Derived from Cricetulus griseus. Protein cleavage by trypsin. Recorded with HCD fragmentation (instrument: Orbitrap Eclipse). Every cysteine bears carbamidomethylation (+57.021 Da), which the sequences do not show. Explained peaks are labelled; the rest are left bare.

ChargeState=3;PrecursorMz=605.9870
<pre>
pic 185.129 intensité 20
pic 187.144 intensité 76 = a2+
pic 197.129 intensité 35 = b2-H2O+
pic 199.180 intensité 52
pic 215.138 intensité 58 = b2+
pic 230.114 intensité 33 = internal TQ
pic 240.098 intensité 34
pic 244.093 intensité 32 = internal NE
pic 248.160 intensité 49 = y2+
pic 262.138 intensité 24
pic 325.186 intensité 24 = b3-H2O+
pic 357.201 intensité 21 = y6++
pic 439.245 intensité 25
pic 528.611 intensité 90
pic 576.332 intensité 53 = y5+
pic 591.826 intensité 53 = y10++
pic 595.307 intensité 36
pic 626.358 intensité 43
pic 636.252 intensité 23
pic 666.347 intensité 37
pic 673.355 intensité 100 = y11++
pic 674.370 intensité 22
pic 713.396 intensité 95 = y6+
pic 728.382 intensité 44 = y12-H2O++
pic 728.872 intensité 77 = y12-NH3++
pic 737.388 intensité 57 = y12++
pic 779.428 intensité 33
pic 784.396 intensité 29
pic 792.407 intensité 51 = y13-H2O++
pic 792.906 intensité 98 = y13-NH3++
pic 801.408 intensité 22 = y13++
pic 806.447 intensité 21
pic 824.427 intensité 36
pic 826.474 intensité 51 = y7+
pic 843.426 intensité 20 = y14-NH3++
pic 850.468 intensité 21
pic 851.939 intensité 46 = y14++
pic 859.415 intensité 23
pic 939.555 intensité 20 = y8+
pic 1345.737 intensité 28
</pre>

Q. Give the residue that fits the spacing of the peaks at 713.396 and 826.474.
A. Observed difference: 113.078. Matching residue: leucine or isoleucine (L/I). Residue mass: 113.084.

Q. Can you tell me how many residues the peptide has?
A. It contains 15 residues.

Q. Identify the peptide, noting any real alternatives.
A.
1. LTQQYNELLHSLQTK (99%)

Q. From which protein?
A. Clusterin (Clu, G3HNJ3), residues 335 to 349.

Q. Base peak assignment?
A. The signal at m/z 673.355 corresponds to y11++, namely the last 11 residues (YNELLHSLQTK), charge 2+.

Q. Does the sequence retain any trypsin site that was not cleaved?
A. Zero.